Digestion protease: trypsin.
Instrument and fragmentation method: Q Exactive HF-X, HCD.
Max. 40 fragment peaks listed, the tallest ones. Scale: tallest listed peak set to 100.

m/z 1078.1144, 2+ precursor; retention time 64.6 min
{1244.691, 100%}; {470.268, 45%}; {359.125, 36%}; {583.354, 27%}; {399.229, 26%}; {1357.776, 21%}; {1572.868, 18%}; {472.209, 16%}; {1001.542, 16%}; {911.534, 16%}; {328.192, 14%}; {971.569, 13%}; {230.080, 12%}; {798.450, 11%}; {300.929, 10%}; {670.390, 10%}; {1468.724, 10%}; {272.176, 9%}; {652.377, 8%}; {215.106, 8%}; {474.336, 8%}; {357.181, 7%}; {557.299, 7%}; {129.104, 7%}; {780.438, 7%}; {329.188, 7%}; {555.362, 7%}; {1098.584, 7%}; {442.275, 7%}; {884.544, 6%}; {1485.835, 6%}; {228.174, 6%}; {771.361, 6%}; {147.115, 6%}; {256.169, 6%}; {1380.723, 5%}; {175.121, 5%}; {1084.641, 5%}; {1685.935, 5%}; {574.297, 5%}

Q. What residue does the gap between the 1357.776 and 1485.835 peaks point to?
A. The gap equals 128.059 and corresponds to glutamine (Q), which has a residue mass of 128.059.

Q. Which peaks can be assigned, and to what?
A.
147.12  y1
474.34  y4
1244.69  y11
1357.78  y12
1485.84  y13
1572.87  y14
215.11  b2
328.19  b3
399.23  b4
470.27  b5
583.35  b6
670.39  b7
798.45  b8
911.53  b9
129.10  y1-H2O
652.38  b7-H2O
780.44  b8-H2O
442.28  a5
256.17  int. LAA
329.19  int. LSQ

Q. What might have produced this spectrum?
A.
#1 DVLAALSQLPETTENVTLIK [almost certain]

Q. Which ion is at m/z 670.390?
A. That's b7 at m/z 670.390, in other words the first 7 residues (DVLAALS), charge 1+.

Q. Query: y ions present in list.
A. y1, y4, y11, y12, y13 and y14.